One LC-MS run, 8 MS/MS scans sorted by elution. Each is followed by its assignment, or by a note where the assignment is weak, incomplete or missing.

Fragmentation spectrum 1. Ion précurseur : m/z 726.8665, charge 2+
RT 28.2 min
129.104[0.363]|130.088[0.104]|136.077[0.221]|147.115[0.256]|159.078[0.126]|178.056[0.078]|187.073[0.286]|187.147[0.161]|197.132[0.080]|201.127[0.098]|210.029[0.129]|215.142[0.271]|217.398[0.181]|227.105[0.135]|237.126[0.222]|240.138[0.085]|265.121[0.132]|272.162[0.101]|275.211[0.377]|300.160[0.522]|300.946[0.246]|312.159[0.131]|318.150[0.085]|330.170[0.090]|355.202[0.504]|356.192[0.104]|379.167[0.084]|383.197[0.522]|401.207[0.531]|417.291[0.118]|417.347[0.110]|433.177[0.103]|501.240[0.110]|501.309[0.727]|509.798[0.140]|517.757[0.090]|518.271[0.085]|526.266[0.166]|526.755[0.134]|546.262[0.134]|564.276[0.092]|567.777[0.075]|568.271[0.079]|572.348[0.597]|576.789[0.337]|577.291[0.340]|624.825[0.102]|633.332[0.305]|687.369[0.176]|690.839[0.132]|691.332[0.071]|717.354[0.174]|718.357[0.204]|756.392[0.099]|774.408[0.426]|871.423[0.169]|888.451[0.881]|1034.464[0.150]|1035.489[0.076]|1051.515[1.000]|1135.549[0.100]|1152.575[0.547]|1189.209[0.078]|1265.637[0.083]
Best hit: ADLTYNSDAPEKK at M+1
Confidence: 99%
Other contenders: none
Elemental formula: C62H98N16O24 | Protein match: ABC transporter ATP-binding protein (KII88_01765, A0AB35FXC8) | Taxon: Leuconostoc gelidum | Measured neutral mass: 1451.718 Da (M+1 peak)
Peaks accounted for: 129.104 [y1-H2O+]; 130.088 [y1-NH3+]; 136.077 [imm Y]; 147.115 [y1+]; 159.078 [a2+]; 187.073 [b2+]; 187.147 [int. LT-CO]; 197.132 [int. LT-H2O]; 215.142 [int. LT]; 227.105 [int. PE]; 237.126 [int. TY-CO]; 265.121 [int. TY]; 272.162 [a3+]; 275.211 [y2+]; 300.160 [b3+]; 312.159 [int. DLT-H2O]; 330.170 [int. DLT]; 355.202 [int. PEK]; 379.167 [int. TYN]; 383.197 [b4-H2O+]; 401.207 [b4+]; 501.309 [y4+]; 517.757 [y9-NH3++]; 526.266 [y9++]; 546.262 [b5-H2O+]; 564.276 [b5+]; 567.777 [y10-H2O++]; 568.271 [y10-NH3++]; 572.348 [y5+]; 576.789 [y10++]; 577.291 [y10++ M+1]; 624.825 [y11-NH3++]; 633.332 [y11++]; 687.369 [y6+]; 690.839 [y12++]; 717.354 [p-H2O++]; 756.392 [y7-H2O+]; 774.408 [y7+]; 871.423 [y8-NH3+]; 888.451 [y8+]; 1051.515 [y9+]; 1135.549 [y10-NH3+]; 1152.575 [y10+]; 1265.637 [y11+]

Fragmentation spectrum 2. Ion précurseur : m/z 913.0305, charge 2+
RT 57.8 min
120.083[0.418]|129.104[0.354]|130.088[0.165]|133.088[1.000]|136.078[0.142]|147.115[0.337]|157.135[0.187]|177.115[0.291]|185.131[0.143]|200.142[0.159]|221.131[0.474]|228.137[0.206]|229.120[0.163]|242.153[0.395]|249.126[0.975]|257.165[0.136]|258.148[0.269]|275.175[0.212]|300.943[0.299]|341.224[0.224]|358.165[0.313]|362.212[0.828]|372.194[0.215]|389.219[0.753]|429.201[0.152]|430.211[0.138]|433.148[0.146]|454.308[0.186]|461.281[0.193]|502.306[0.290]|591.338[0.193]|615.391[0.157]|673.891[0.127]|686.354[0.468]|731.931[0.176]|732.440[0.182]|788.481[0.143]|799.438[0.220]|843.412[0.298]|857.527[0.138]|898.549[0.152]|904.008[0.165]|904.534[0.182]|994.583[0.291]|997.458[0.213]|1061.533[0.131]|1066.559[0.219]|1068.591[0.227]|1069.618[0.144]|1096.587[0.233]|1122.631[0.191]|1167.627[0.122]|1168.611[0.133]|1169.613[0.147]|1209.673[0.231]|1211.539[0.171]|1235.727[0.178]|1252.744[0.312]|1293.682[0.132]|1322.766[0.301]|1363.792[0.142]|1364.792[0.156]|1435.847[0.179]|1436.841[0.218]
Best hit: TFLVQLQHELLINQK at M+1
Confidence: 99%
Other contenders: none
Elemental formula: C84H138N22O23 | Measured neutral mass: 1824.046 Da (M+1 peak)
Peaks accounted for: 120.083 [imm F]; 129.104 [y1-H2O+]; 130.088 [y1-NH3+]; 147.115 [y1+]; 200.142 [int. VQ-CO]; 221.131 [a2+]; 228.137 [int. VQ]; 242.153 [int. QL]; 249.126 [b2+]; 257.165 [y2-H2O+]; 258.148 [y2-NH3+]; 275.175 [y2+]; 341.224 [int. LVQ]; 362.212 [b3+]; 372.194 [y3-NH3+]; 389.219 [y3+]; 454.308 [int. LVQL]; 461.281 [b4+]; 502.306 [y4+]; 615.391 [y5+]; 673.891 [y11-NH3++]; 731.931 [y12++]; 788.481 [y13++]; 857.527 [y7+]; 904.008 [p-NH3++]; 994.583 [y8+]; 1068.591 [a9+]; 1096.587 [b9+]; 1122.631 [y9+]; 1209.673 [b10+]; 1235.727 [y10+]; 1322.766 [b11+]; 1363.792 [y11+]; 1364.792 [y11+ M+1]; 1435.847 [b12+]; 1436.841 [b12+ M+1]

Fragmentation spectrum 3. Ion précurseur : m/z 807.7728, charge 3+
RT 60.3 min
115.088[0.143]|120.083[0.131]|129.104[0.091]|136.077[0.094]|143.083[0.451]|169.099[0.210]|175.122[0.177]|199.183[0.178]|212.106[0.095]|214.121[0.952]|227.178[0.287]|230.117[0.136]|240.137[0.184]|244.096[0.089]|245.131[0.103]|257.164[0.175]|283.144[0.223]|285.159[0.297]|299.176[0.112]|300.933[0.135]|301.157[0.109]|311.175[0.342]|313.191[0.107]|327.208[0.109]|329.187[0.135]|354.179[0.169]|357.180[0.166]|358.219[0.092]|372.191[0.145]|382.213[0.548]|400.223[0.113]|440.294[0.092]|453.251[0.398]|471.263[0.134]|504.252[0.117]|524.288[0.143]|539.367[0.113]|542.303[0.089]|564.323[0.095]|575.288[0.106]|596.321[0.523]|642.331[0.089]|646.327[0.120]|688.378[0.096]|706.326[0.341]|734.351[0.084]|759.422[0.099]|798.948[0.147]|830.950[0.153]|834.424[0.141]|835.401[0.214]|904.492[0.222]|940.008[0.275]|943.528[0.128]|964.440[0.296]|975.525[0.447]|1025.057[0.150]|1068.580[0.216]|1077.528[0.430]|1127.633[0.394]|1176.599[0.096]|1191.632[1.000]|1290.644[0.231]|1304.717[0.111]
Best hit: AAAASVAAFNELIPFIKPGM[Oxidation]TER at M+1
Confidence: 75%
Other contenders: AAAASVAAFNELIPFIKP[Oxidation]GMTER at M+1 (20%)
Measured neutral mass: 2420.297 Da (M+1 peak)
Peaks accounted for (top candidate): 115.088 [a2+]; 120.083 [imm F]; 143.083 [b2+]; 175.122 [y1+]; 199.183 [int. LI-CO]; 212.106 [int. AAS-H2O]; 214.121 [b3+]; 227.178 [int. LI]; 230.117 [int. AAS]; 244.096 [int. NE]; 245.131 [int. PF]; 257.164 [a4+]; 285.159 [b4+]; 301.157 [int. AAAS]; 329.187 [int. AASV]; 354.179 [b5-H2O+]; 357.180 [int. NEL]; 358.219 [int. IPF]; 372.191 [b5+]; 453.251 [b6-H2O+]; 471.263 [b6+]; 504.252 [int. FNEL]; 524.288 [b7-H2O+]; 542.303 [b7+]; 564.323 [y10-CH4SO++]; 596.321 [y10++]; 642.331 [y6-CH4SO+]; 706.326 [y6+]; 798.948 [y14-CH4SO++]; 830.950 [y14++]; 834.424 [y7+]; 904.492 [y15++]; 940.008 [y16++]; 943.528 [y17-CH4SO++]; 975.525 [y17++]; 1025.057 [y18++]; 1068.580 [y19++]; 1127.633 [y10-CH4SO+]; 1191.632 [y10+]; 1304.717 [y11+]

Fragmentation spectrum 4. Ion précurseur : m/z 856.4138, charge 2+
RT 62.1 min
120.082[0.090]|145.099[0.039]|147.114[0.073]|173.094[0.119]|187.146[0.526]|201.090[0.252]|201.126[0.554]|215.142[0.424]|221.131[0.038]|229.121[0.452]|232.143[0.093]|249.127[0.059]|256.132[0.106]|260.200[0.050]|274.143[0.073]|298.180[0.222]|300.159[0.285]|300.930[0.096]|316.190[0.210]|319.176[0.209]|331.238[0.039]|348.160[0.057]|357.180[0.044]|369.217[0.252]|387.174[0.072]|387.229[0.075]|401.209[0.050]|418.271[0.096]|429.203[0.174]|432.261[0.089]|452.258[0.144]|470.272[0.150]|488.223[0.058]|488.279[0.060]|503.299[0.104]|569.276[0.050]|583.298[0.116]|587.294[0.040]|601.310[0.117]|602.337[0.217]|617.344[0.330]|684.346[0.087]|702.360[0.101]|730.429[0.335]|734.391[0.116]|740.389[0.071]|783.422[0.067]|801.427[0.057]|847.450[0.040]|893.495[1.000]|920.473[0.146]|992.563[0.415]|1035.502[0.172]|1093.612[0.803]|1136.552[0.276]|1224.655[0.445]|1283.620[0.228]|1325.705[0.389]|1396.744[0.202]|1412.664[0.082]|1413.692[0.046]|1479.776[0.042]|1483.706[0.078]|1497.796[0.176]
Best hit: DIAEFTDWNW[Oxidation]SALK
Confidence: 75%
Other contenders: none
Measured neutral mass: 1710.813 Da
Peaks accounted for: 120.082 [imm F]; 147.114 [y1+]; 201.126 [a2+]; 229.121 [b2+]; 260.200 [y2+]; 300.159 [b3+]; 331.238 [y3+]; 348.160 [int. AEF]; 401.209 [a4+]; 418.271 [y4+]; 429.203 [b4+]; 602.337 [y5-H2O+]; 734.391 [y6+]; 920.473 [y7+]; 1035.502 [y8+]; 1136.552 [y9+]; 1283.620 [y10+]; 1412.664 [y11+]; 1483.706 [y12+]

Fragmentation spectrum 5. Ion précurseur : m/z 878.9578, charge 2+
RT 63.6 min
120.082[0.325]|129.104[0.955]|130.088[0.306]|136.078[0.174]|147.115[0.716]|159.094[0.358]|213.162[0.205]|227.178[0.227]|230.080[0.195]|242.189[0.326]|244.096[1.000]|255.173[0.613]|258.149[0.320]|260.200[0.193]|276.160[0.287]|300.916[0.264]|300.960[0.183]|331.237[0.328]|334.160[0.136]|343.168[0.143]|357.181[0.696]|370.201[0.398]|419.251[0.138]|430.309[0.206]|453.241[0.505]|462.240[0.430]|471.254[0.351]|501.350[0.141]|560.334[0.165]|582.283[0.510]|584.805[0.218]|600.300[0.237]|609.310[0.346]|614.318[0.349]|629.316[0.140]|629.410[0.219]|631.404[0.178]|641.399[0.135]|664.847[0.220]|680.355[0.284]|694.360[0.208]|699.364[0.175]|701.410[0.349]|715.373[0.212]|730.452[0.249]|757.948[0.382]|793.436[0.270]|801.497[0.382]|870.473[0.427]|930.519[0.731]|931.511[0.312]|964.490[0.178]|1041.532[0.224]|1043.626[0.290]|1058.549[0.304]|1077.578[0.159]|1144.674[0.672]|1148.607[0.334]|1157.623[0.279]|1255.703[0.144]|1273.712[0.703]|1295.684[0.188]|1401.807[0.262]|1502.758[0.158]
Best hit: [Formyl]-LIDTEVQHLAFWEK
Confidence: 90%
Other contenders: none
Elemental formula: C82H121N19O24 | Precursor mass error: +10.2 ppm | Protein match: VOC family protein (KII88_01870, A0AB35FXA3) | Taxon: Leuconostoc gelidum | Measured neutral mass: 1755.901 Da
Peaks accounted for: 120.082 [imm F]; 129.104 [y1-H2O+]; 130.088 [y1-NH3+]; 147.115 [y1+]; 159.094 [imm W]; 227.178 [a2+]; 255.173 [b2+]; 258.149 [y2-H2O+]; 276.160 [y2+]; 357.181 [int. EVQ]; 370.201 [b3+]; 453.241 [b4-H2O+]; 462.240 [y3+]; 471.254 [b4+]; 582.283 [b5-H2O+]; 600.300 [b5+]; 609.310 [y4+]; 680.355 [y5+]; 694.360 [y11++]; 699.364 [b6+]; 793.436 [y6+]; 964.490 [b8+]; 1041.532 [y8-NH3+]; 1058.549 [y8+]; 1077.578 [b9+]; 1148.607 [b10+]; 1157.623 [y9+]; 1295.684 [b11+]; 1502.758 [y12+]

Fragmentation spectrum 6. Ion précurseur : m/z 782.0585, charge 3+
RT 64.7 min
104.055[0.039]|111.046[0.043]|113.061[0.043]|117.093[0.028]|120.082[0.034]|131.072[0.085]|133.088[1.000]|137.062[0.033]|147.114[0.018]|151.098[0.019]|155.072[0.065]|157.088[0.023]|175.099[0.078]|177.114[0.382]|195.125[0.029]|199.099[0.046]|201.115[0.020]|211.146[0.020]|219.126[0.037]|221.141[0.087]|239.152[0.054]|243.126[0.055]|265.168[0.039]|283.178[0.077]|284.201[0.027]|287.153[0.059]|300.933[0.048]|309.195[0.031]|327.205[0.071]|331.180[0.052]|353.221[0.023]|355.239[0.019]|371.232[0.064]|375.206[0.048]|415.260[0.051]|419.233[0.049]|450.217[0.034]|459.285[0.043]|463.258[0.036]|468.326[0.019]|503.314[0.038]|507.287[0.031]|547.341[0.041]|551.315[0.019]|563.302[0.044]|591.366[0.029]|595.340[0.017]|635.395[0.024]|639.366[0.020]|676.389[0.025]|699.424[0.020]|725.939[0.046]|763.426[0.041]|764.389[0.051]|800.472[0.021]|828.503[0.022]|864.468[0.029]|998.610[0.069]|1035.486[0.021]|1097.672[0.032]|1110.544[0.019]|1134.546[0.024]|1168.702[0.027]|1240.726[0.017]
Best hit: GTMFGYHQLVVDMTSLIQM[Oxidation]R at M+1
Confidence: 90%
Other contenders: none
Elemental formula: C102H163N27O30S3 | Measured neutral mass: 2343.154 Da (M+1 peak)
Peaks accounted for: 104.055 [imm M]; 120.082 [imm F]; 450.217 [y3+]; 563.302 [y4+]; 676.389 [y5+]; 699.424 [y6-CH4SO+]; 763.426 [y6+]; 800.472 [y7-CH4SO+]; 864.468 [y7+]; 1035.486 [b9+]; 1110.544 [y9+]; 1134.546 [b10+]

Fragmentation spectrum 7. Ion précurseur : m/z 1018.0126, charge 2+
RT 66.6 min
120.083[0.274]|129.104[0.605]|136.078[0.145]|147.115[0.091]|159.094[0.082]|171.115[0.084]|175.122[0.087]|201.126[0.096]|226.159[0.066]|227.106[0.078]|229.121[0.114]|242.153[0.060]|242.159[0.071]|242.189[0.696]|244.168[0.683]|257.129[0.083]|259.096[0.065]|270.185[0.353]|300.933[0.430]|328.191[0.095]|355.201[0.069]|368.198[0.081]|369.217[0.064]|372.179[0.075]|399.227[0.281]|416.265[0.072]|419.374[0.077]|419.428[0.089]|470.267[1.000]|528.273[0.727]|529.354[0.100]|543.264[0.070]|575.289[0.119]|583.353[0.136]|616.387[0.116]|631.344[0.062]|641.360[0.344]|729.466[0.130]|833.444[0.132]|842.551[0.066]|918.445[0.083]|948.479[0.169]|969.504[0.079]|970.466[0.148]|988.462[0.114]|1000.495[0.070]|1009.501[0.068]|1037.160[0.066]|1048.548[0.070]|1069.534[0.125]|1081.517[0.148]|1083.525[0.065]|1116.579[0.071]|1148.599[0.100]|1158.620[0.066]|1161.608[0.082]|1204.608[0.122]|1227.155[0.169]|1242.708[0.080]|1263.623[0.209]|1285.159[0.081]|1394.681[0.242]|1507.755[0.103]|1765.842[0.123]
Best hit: [Carbamidomethyl]-VIEELMDTVDSYIPEPK
Confidence: 65%
Other contenders: none
Measured neutral mass: 2034.011 Da
Peaks accounted for: 129.104 [a1+]; 136.078 [imm Y]; 147.115 [y1+]; 201.126 [int. TV]; 226.159 [y2-H2O+]; 227.106 [int. PE]; 242.189 [a2+]; 244.168 [y2+]; 259.096 [int. EE]; 270.185 [b2+]; 355.201 [y3-H2O+]; 372.179 [int. IEE]; 399.227 [b3+]; 470.267 [y4+]; 528.273 [b4+]; 583.353 [y5+]; 641.360 [b5+]; 833.444 [y7+]; 948.479 [y8+]; 970.466 [b8-H2O+]; 1009.501 [p-NH3++]; 1069.534 [b9-H2O+]; 1148.599 [y10+]; 1263.623 [y11+]; 1507.755 [y13+]; 1765.842 [y15+]

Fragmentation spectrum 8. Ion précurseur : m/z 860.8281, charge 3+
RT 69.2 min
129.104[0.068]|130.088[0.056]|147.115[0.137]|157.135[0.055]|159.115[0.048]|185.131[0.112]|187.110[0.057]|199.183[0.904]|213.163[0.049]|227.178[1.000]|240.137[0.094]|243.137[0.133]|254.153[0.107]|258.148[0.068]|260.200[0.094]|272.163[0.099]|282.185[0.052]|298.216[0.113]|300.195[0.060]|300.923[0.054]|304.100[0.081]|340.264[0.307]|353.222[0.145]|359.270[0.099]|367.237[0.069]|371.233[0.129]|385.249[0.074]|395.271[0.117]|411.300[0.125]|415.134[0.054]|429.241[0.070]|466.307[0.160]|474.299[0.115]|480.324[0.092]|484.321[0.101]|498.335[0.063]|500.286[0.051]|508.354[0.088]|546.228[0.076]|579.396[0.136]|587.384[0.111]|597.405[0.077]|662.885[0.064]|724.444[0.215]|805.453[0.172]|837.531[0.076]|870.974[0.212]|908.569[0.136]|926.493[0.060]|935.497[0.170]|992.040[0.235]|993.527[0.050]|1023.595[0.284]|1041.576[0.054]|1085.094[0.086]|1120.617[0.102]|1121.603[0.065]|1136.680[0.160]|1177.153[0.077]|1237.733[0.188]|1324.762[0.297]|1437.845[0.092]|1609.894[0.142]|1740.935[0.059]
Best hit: LIIASVLEMGDLSTIDALHLDVIK at M+1
Confidence: 99%
Other contenders: none
Elemental formula: C116H199N27O36S | Measured neutral mass: 2579.462 Da (M+1 peak)
Peaks accounted for: 129.104 [y1-H2O+]; 130.088 [y1-NH3+]; 147.115 [y1+]; 157.135 [int. IA-CO]; 159.115 [int. SV-CO]; 185.131 [int. IA]; 187.110 [int. SV]; 199.183 [a2+]; 213.163 [int. VL]; 227.178 [b2+]; 240.137 [int. ASV-H2O]; 243.137 [int. LE]; 254.153 [int. IAS-H2O]; 258.148 [int. ASV]; 260.200 [y2+]; 272.163 [int. IAS]; 282.185 [int. SVL-H2O]; 298.216 [int. IIA]; 300.195 [int. SVL]; 304.100 [int. MGD]; 340.264 [b3+]; 359.270 [y3+]; 371.233 [int. IASV]; 385.249 [int. IIAS]; 411.300 [b4+]; 429.241 [int. SVLE]; 474.299 [y4+]; 480.324 [b5-H2O+]; 498.335 [b5+]; 579.396 [b6-H2O+]; 587.384 [y5+]; 597.405 [b6+]; 662.885 [y12++]; 724.444 [y6+]; 805.453 [y15++]; 837.531 [y7+]; 870.974 [y16++]; 908.569 [y8+]; 926.493 [y17-H2O++]; 935.497 [y17++]; 992.040 [y18++]; 1023.595 [y9+]; 1041.576 [y19++]; 1085.094 [y20++]; 1120.617 [y21++]; 1136.680 [y10+]; 1177.153 [y22++]; 1237.733 [y11+]; 1324.762 [y12+]; 1437.845 [y13+]; 1609.894 [y15+]; 1740.935 [y16+]

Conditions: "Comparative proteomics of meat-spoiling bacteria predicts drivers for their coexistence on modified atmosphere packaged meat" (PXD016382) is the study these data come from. Conditions of this sample: material: bacterial cells; medium: meat simulation medium; time: exponential growth phase. The protease here was trypsin. Which instrument and fragmentation? Q Exactive HF-X and HCD.